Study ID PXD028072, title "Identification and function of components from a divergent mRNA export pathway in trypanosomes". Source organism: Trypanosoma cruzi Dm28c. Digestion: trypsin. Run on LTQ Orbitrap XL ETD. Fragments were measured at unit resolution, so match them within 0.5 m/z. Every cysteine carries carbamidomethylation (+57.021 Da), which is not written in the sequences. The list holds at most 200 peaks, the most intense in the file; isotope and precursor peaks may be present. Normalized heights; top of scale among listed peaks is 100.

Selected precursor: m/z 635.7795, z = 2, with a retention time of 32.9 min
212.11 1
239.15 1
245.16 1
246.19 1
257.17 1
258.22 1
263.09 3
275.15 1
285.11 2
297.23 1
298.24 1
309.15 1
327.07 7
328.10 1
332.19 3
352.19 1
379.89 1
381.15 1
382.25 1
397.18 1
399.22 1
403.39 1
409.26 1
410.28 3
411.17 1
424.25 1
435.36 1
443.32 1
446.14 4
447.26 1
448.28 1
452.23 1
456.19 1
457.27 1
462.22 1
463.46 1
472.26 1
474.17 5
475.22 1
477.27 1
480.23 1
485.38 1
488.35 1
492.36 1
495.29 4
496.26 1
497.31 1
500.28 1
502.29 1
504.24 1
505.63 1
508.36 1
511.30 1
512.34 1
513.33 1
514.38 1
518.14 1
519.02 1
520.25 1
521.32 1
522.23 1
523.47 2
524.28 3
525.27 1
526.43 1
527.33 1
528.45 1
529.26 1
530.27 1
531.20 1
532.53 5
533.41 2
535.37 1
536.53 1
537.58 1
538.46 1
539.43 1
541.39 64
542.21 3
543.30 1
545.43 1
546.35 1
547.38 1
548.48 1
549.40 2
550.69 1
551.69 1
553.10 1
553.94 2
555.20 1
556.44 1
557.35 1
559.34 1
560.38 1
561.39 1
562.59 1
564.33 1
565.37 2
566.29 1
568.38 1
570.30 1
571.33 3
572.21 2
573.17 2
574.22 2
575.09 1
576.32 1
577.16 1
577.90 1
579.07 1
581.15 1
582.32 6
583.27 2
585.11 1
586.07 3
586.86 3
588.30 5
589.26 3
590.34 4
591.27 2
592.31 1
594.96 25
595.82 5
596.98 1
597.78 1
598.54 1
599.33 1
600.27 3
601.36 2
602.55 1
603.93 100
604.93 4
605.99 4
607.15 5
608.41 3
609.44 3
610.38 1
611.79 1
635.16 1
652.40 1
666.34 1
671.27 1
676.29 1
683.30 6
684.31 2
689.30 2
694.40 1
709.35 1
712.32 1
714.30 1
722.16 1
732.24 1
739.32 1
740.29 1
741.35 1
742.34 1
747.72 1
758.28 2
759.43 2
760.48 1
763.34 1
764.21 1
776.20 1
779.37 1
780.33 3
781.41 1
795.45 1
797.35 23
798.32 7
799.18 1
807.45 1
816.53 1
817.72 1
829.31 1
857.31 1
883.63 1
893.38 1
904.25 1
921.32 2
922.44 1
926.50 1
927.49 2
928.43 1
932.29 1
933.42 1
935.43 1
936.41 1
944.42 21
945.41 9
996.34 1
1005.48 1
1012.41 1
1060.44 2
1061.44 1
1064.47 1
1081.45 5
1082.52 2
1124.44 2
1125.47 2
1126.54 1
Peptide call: [+42.0106]-M[+15.9949]HFNTSYGQK, probability 99%
Elemental formula: C55H79N15O18S | Monoisotopic mass: 1269.5448 Da | Matched intensity: 36% | Bond coverage: 7 of 9 | Precursor neutral mass: 1269.544 Da
Annotated peaks: 332.19 y3, 495.29 y4, 582.32 y5, 683.30 y6, 797.35 y7, 944.42 y8, 1081.45 y9, 541.39 y9++, 327.07 b2, 474.17 b3, 588.30 b4, 780.33 y7-NH3, 446.14 a3, 475.22 b3 isotope, 496.26 y4 isotope, 583.27 y5 isotope, 684.31 y6 isotope, 781.41 y7-NH3 isotope, 798.32 y7 isotope, 945.41 y8 isotope, 1082.52 y9 isotope